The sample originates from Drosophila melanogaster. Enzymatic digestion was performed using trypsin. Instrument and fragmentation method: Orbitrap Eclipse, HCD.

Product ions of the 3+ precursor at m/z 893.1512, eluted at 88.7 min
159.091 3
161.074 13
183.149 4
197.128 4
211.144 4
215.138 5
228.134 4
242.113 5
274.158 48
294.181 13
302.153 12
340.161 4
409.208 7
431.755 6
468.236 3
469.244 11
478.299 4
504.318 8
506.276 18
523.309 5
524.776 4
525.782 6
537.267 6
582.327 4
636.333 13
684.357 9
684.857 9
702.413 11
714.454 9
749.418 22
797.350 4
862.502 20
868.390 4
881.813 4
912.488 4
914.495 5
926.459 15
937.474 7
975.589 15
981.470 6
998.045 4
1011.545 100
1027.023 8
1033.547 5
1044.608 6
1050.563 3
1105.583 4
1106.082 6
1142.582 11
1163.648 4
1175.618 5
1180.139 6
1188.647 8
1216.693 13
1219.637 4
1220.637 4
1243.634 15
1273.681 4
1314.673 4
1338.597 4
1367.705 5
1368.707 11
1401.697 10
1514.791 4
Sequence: [Carbamidomethyl]-MLPPDVQVILLSATMPPDVLEVSR, 30%; or none of these, 70%
Observed mass: 2676.432 Da
Peak labels:
161.074 a1
183.149 LP-28 internal
211.144 LP internal
228.134 VQ internal
274.158 a2
302.153 b2
409.208 PPDV internal
506.276 y9(2+)
537.267 PPDVQ internal
636.333 PPDVQV internal
702.413 y6
914.495 y8
937.474 b8
1011.545 y9
1033.547 b9-17
1050.563 b9
1142.582 y10
1163.648 b10
1180.139 y22-17(2+)
1188.647 y22(2+)
1243.634 y11
1314.673 y12
1401.697 y13
1514.791 y14